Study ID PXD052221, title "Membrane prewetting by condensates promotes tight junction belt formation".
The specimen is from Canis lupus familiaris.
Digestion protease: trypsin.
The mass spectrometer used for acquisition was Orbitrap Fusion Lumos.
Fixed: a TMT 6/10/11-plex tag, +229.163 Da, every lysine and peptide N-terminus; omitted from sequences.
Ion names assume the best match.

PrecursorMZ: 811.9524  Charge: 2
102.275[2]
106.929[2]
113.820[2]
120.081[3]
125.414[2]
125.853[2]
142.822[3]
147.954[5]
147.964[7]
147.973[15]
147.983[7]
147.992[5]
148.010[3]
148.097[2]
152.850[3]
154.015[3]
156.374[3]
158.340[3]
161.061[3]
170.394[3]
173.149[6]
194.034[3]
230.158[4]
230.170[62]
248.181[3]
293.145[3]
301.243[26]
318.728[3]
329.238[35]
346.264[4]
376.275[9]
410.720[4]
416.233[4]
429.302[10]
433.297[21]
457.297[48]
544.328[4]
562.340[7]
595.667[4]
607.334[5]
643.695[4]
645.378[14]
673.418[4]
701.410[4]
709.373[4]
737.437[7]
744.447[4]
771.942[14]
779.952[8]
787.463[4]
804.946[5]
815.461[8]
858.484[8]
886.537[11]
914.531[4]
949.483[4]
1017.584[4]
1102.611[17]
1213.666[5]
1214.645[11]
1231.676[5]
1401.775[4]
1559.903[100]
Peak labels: 120.081 is imm. F | 230.170 is tag ion | 301.243 is a1 | 329.238 is b1 | 376.275 is y1 | 429.302 is a2 | 433.297 is y2 | 457.297 is b2 | 544.328 is y3-H2O | 562.340 is y3 | 645.378 is y4-CH4SO | 709.373 is y4 | 744.447 is y5-CH4SO | 779.952 is precursor-CH4SO^2 | 787.463 is a5 | 815.461 is b5 | 858.484 is y6-CH4SO | 886.537 is a6 | 914.531 is b6 | 1102.611 is y8-CH4SO
Peptide matches:
* VQPFNVM[+15.9949]EGK [99%]
Mods: oxidation on M7; Elemental formula: C67[13C]8H121N15[15N]2O20S; Calculated monoisotopic mass: 1621.8904 Da; Precursor mass error: -0.1 ppm; Explained intensity: 52%; Backbone bonds with an ion: 7 of 9; Precursor neutral mass: 1621.890 Da; Order not fixed by the main ion series: P3-N5